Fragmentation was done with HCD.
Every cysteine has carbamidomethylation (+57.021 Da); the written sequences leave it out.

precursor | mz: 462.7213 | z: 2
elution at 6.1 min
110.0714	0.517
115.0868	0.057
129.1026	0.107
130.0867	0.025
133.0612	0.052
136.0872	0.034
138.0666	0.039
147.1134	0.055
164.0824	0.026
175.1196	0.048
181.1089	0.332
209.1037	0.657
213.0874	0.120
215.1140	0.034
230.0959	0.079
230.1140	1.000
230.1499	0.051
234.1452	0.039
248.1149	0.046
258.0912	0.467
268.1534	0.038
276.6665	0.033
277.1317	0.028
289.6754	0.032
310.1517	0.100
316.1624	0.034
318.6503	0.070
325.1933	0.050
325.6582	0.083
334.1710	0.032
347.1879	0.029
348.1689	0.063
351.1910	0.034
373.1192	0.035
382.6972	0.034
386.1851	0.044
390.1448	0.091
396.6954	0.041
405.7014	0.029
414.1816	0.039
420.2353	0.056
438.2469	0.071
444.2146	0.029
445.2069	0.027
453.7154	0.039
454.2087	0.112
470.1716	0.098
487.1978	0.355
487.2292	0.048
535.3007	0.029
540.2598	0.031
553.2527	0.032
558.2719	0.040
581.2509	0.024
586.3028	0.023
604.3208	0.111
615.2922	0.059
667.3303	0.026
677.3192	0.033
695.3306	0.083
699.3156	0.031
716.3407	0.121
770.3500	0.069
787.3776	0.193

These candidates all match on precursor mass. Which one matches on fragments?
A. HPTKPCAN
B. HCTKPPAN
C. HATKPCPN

C
Matched ions (b and y): 3 for A, 3 for B and 15 for C.

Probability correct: 99%
Marked peaks: 110.0714 = imm. H, 133.0612 = y1+, 181.1089 = a2+, 209.1037 = b2+, 213.0874 = y2-NH3+, 230.0959 = internal PC-CO, 230.1140 = y2+, 230.1499 = internal TK, 258.0912 = internal PC, 268.1534 = b5++, 310.1517 = b3+, 348.1689 = b6++, 373.1192 = y3-NH3+, 386.1851 = internal KPC, 390.1448 = y3+, 396.6954 = b7++, 420.2353 = b4-H2O+, 438.2469 = b4+, 453.7154 = prec-H2O++, 454.2087 = prec-NH3++, 470.1716 = y4-NH3+, 487.1978 = y4+, 535.3007 = b5+, 615.2922 = y5+, 677.3192 = b6-H2O+, 695.3306 = b6+, 699.3156 = y6-NH3+, 716.3407 = y6+, 770.3500 = y7-NH3+, 787.3776 = y7+